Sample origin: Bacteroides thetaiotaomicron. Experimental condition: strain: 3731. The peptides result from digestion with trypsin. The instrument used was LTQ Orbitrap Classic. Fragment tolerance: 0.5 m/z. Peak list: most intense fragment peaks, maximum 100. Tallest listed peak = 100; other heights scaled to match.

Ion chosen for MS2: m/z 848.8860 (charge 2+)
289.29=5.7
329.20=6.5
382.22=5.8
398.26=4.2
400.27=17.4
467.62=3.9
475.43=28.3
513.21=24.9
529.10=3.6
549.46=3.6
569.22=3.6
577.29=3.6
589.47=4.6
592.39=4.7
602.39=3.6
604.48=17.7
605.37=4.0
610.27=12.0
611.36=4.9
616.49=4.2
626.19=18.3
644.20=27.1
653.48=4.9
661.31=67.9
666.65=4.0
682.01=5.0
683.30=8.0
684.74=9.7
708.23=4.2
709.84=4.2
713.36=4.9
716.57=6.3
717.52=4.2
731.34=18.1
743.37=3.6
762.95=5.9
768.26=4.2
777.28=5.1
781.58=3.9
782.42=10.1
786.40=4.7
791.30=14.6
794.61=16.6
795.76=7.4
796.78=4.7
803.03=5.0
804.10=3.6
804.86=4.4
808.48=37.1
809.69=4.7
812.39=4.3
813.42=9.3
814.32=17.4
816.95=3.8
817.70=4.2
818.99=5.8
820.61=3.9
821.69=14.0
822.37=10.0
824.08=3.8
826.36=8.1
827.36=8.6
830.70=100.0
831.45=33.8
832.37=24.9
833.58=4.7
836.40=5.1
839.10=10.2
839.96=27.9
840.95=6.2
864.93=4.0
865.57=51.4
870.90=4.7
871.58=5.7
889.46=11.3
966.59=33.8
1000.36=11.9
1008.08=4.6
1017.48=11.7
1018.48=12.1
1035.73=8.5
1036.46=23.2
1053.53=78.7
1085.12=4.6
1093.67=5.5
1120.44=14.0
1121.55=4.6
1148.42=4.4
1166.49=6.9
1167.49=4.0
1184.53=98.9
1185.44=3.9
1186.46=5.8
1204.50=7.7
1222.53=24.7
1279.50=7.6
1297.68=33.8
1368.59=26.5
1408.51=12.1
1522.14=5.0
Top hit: DGGVAIMSTGFGEGENR
Probability correct: 0.99
Could also be: none close
Modifications: none
Calculated monoisotopic mass: 1695.7522 Da
Error: +3.1 ppm
Intensity explained: 61%
Bond coverage: 12 of 16
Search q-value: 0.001
From protein: Cell division protein FtsZ (ftsZ, A0A174WPN8)
Protein's organism: Bacteroides thetaiotaomicron
Peaks accounted for: {"y2": 289.29, "b4": 329.20, "b5-H2O": 382.22, "b5": 400.27, "y4": 475.43, "b6": 513.21, "y5": 604.48, "y5 isotope": 605.37, "a7": 616.49, "b7-H2O": 626.19, "b7 or y6-NH3": 644.20, "y6": 661.31, "y13²⁺": 684.74, "b8-H2O": 713.36, "b8": 731.34, "y15²⁺": 762.95, "y16-H2O²⁺": 782.42, "y7-NH3 or y16²⁺": 791.30, "y7": 808.48, "b9-H2O": 814.32, "parent-H2O²⁺": 839.96, "y8": 865.57, "b10": 889.46, "y9": 966.59, "b11-H2O": 1018.48, "b11": 1036.46, "y10": 1053.53, "b12": 1093.67, "y11-H2O": 1166.49, "y11": 1184.53, "y11 isotope": 1185.44, "b13-H2O": 1204.50, "b13": 1222.53, "y12": 1297.68, "y13": 1368.59, "b15": 1408.51}